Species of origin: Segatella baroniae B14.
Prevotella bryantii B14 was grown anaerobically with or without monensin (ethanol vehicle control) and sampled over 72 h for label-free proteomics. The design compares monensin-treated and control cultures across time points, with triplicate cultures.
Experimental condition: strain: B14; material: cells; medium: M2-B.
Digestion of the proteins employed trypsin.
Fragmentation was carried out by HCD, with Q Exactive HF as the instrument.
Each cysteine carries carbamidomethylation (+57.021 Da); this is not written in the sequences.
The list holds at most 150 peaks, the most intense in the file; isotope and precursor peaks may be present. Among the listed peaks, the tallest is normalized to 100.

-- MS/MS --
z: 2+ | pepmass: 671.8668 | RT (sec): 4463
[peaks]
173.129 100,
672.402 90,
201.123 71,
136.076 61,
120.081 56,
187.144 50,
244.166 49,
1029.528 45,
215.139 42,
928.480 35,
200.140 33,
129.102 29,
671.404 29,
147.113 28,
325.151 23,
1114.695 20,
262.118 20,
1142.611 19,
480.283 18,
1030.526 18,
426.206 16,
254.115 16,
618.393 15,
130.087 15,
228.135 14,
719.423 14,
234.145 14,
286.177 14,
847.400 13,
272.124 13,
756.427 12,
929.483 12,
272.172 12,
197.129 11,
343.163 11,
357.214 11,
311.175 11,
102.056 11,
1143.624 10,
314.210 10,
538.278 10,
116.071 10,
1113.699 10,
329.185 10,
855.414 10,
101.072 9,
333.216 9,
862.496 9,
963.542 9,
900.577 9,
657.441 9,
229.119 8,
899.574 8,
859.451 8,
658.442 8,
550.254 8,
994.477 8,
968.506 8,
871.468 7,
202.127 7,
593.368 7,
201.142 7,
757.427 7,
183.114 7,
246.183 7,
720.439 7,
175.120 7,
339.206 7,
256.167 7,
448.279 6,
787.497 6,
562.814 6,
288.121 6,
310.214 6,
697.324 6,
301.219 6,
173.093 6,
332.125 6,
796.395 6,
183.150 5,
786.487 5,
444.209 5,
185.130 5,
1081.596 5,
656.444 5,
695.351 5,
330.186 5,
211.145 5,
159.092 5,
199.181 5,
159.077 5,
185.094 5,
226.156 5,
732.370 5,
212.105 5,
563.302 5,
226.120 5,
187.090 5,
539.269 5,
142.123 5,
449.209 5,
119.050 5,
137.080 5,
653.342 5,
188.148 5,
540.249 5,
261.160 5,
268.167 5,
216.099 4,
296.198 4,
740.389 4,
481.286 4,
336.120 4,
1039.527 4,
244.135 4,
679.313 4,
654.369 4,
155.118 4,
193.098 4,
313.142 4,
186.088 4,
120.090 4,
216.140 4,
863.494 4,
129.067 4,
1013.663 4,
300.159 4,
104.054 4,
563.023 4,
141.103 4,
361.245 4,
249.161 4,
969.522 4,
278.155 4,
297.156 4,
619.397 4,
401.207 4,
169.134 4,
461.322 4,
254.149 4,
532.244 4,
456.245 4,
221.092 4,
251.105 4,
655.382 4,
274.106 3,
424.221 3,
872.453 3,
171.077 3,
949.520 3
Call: SLLTGDYLFVSK
Certainty: 99%
Modifications: none
Share of listed intensity explained: 37%
Backbone bonds with an ion: 10 of 11
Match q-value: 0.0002
Taxon: Segatella baroniae
Precursor neutral mass: 1341.719 Da
Residues the ladder does not order: S1-L2
Fragment ions: 147.113 = y1 +K; 234.145 = y2 +S; 333.216 = y3 +V; 480.283 = y4 +F; 593.368 = y5 +L; 756.427 = y6 +Y; 871.468 = y7 +D; 928.480 = y8 +G; 1029.528 = y9 +T; 1142.611 = y10 +L; 201.123 = b2 +SL; 314.210 = b3 +L; 129.102 = y1-H2O; 130.087 = y1-NH3; 563.302 = y10-NH3^2; 183.114 = b2-H2O; 296.198 = b3-H2O; 173.129 = a2; 274.106 = TGD internal; 336.120 = GDY internal; 424.221 = YLF internal; 120.081 = immonium F; 136.076 = immonium Y; 137.080 = immonium Y iso1; 202.127 = b2 iso1; 481.286 = y4 iso1; 757.427 = y6 iso1; 929.483 = y8 iso1; 1030.526 = y9 iso1; 1143.624 = y10 iso1